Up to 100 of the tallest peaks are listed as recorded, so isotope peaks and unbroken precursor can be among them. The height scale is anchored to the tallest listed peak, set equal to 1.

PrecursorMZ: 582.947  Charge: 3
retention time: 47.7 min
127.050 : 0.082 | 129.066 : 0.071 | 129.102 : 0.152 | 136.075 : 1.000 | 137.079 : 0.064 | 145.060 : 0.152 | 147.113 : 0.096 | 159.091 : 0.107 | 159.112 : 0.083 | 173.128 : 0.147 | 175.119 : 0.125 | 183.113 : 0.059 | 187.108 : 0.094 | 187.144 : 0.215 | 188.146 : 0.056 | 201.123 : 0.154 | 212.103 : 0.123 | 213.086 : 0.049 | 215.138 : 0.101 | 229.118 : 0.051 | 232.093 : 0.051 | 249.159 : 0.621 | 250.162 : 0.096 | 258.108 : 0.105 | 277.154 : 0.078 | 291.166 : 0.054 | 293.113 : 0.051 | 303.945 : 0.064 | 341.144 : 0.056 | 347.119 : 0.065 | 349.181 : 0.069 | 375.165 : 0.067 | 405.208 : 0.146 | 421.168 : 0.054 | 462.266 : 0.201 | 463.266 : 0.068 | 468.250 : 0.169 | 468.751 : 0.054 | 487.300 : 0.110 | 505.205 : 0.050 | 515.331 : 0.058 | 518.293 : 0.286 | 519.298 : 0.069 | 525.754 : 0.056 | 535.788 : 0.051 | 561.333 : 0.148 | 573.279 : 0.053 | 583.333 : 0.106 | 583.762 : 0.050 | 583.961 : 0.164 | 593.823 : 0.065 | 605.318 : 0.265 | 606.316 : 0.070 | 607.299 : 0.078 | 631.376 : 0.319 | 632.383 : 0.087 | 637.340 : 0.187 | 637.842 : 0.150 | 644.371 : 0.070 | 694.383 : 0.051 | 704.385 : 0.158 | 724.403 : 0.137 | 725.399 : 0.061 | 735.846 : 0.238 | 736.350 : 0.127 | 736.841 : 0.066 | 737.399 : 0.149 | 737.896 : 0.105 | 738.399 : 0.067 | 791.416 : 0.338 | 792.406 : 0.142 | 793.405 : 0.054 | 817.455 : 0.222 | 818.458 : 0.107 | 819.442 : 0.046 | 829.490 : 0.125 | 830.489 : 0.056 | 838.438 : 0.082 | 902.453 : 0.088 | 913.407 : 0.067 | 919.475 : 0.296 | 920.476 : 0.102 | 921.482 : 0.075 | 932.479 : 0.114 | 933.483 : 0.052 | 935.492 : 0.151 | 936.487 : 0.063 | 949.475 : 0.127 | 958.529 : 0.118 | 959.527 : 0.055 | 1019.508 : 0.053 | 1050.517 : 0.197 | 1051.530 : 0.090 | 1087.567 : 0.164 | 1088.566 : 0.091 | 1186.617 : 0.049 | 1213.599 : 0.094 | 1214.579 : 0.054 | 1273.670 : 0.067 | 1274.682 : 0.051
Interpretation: YLGAEYMQSVGNMRK
ID confidence: firm, 99%
Monoisotopic mass: 1745.8229 Da
Matched intensity: 38%
Cleavages seen: 9 of 14
Residues the ladder does not order: Y1-L2, G3-A4, G11-R14
Annotation:
129.10	y1-H2O
136.08	immonium Y
137.08	immonium Y isotope
147.11	y1
249.16	a2
250.16	a2 isotope
258.11	internal-GAE
277.15	b2
405.21	b4
421.17	internal-GAEY
525.75	y9++
605.32	y5
607.30	y10++
704.39	y6
735.85	y13++
736.35	y13++ isotope
791.42	y7
902.45	y8-NH3
919.48	y8
920.48	y8 isotope
921.48	y8 2nd isotope
1050.52	y9
1051.53	y9 isotope
1213.60	y10

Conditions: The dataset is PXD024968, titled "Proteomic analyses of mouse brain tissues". The sample originates from Mus musculus. Cleavage enzyme: trypsin. Fragment spectra were generated by HCD and measured on Q Exactive HF.